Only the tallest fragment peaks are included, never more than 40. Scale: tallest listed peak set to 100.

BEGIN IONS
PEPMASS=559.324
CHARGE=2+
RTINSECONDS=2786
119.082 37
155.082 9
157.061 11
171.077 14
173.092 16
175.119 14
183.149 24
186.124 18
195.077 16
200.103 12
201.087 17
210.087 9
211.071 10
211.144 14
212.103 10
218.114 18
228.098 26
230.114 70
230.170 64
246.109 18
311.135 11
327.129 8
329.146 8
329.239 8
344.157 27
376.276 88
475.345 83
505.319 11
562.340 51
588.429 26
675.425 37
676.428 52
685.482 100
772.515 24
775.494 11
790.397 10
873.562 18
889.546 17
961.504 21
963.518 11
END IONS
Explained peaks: 376.276: y1 +K[+229.1629] | 505.319: y2 +E | 562.340: y3 +G | 675.425: y4 +L | 230.114: b2 +TQ | 344.157: b3 +N | 212.103: b2-18 | 327.129: b3-17 | 230.170: whole tag
ID: TQNVLGEK[+229.1629] - confident, 99%
Theoretical neutral mass: 1116.6342 Da | Cleavages seen: 6 of 7 | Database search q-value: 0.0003 | Protein match: Small ribosomal subunit protein uS3 (RPS3, P23396) | Protein's organism: Homo sapiens

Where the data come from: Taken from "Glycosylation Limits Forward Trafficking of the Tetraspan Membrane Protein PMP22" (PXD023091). Organism: Homo sapiens. The sample: strain: HEK293; material: cell lysate; treatment: anti-myc co-immunoprecipitation (PMP22 bait); extract: anti-myc immunoprecipitate; method: TMT 6-plex, MudPIT LC-MS/MS. Digestion: trypsin. The data were collected using HCD fragmentation.